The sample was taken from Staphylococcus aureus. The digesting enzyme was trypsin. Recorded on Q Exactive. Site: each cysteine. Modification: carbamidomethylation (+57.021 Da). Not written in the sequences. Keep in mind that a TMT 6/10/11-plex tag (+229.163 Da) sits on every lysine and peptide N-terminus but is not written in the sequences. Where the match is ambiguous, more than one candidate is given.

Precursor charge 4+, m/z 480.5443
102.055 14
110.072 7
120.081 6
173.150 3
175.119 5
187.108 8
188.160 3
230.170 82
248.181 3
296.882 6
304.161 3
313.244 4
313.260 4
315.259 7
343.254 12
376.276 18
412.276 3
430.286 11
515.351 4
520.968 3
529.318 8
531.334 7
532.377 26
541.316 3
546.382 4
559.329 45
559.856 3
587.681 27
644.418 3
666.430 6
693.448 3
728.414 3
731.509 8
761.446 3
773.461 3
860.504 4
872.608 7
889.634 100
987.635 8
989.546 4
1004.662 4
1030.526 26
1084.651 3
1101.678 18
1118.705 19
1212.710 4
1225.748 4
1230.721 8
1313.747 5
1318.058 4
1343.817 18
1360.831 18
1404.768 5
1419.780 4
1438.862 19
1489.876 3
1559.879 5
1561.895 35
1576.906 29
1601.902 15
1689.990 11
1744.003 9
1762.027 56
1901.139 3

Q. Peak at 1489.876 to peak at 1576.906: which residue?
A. The two peaks differ by 87.030; this matches serine (S), residue mass 87.032.

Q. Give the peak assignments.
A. 376.276 is y1 +K | 532.377 is y2 +R | 889.634 is y3 +K | 1004.662 is y4 +D | 1118.705 is y5 +N | 559.856 is y5 2+ | 1360.831 is y7 +LE | 1489.876 is y8 +E | 1576.906 is y9 +S | 343.254 is b1 +I | 430.286 is b2 +S | 559.329 is b3 +E | 1030.526 is b7 | 515.351 is y2-NH3 | 872.608 is y3-NH3 | 987.635 is y4-NH3 | 1101.678 is y5-NH3 | 1230.721 is y6-NH3 | 1343.817 is y7-NH3 | 1559.879 is y9-NH3 | 412.276 is b2-H2O | 541.316 is b3-H2O | 315.259 is a1 | 531.334 is a3 | 102.055 is imm E | 230.170 is intact tag

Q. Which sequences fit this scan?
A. ISELENDKRK
Certainty: 0.99

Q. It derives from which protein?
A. ATP-dependent Clp protease ATP-binding subunit ClpL (clpL, Q99R88), residues 339 to 348.

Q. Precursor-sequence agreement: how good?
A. From the calculated m/z, 480.5437, an error of +1.3 ppm follows.